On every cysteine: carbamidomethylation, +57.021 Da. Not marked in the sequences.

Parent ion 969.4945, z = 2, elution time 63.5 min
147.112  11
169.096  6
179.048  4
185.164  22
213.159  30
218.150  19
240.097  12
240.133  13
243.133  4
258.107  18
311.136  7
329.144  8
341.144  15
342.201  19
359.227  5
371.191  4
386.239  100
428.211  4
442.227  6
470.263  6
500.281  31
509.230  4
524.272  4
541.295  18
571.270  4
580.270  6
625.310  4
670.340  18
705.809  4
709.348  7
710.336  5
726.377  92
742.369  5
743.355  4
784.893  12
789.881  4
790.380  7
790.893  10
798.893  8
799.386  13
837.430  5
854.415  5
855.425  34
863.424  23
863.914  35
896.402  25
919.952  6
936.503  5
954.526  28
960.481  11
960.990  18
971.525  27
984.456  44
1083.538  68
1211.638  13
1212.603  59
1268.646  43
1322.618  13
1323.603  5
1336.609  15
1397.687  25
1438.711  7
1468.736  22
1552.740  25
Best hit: VLEQAEGKVEEPENPAAK [very strong, 99%]
Modified residues: none | Elemental formula: C83H136N22O31 | Precursor error: +0.1 ppm | Intensity explained: 83% | From protein: Chromodomain-helicase-DNA-binding protein 7 (CHD7, Q9P2D1) | Measured neutral mass: 1936.974 Da | Residues whose order the peaks leave open: P12-E13, P15-A16
Identified fragments: y1 147.11, int(PA) 169.10, a2 185.16, b2 213.16, y2 218.15, int(EQ-H2O) 240.10, int(PAA) 240.13, int(LE) 243.13, int(EQ) 258.11, int(EQA-H2O) 311.14, int(EQA) 329.14, int(PEN) 341.14, b3 342.20, int(LEQ) 371.19, y4 386.24, int(LEQA) 442.23, b4 470.26, y5 500.28, b5-NH3 524.27, b5 541.30, int(PENPAA) 580.27, b6 670.34, b7-H2O 709.35, b7-NH3 710.34, y7 726.38, y15-H2O²⁺ 789.88, y15-NH3²⁺ 790.38, y15²⁺ 798.89, b8-H2O 837.43, y16-H2O²⁺ 854.42, y8 855.43, y16²⁺ 863.42, y17²⁺ 919.95, b9-H2O 936.50, b9 954.53, p-H2O²⁺ 960.48, p-NH3²⁺ 960.99, y9 984.46, y10 1083.54, y11 1211.64, b11 1212.60, y12 1268.65, y13 1397.69, b13 1438.71, y14 1468.74, b14 1552.74

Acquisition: Sample organism: Homo sapiens. Experimental condition: strain: K562; treatment: none (nuclear proteome); extract: nuclear extract, FASP digest; method: label-free, SAX fractionation; fraction: SAX pH 8. Protease for the digest: trypsin. The experiment used HCD for fragmentation.